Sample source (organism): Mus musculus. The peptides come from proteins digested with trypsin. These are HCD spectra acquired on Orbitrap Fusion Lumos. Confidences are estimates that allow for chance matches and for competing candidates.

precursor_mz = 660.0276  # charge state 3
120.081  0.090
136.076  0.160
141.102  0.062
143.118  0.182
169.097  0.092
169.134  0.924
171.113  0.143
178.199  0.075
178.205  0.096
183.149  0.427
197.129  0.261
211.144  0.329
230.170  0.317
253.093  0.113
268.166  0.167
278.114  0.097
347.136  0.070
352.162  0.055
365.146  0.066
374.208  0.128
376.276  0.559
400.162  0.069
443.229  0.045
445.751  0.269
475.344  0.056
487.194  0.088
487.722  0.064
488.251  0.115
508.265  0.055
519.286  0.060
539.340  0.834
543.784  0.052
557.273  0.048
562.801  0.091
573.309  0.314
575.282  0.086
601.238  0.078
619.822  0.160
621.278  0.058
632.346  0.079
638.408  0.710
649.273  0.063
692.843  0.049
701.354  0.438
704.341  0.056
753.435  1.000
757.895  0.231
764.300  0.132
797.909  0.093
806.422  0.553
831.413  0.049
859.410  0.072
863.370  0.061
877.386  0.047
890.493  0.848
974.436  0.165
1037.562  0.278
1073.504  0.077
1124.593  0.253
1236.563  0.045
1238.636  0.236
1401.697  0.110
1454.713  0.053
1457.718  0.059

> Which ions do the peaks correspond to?
376.276: y1 +K(tmt), 539.340: y2 +Y, 638.408: y3 +V, 753.435: y4 +D, 890.493: y5 +H, 445.751: y5 2+, 1037.562: y6 +F, 519.286: y6 2+, 1124.593: y7 +S, 562.801: y7 2+, 1238.636: y8 +N, 619.822: y8 2+, 1401.697: y9 +Y, 701.354: y9 2+, 757.895: y10 2+ +L, 806.422: y11 2+ +P, 171.113: b2 +VA, 268.166: b3 +P, 692.843: y9-NH3 2+, 797.909: y11-NH3 2+, 143.118: a2, 141.102: internal AP-CO, 169.097: internal AP, 169.134: internal PV-CO, 183.149: internal PL-CO, 197.129: internal PV, 211.144: internal PL, 253.093: internal HD, 278.114: internal YN, 347.136: internal YNS-H2O, 352.162: internal HDV, 365.146: internal YNS, 374.208: internal PLY, 400.162: internal FHD, 487.194: internal SFHD, 488.251: internal PLYN, 575.282: internal PLYNS, 120.081: imm(F), 136.076: imm(Y), 230.170: intact tag

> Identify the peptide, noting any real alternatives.
1) VAPVPLYNSFHDVYK(tmt)	firm, 99%

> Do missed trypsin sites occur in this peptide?
Count: 0.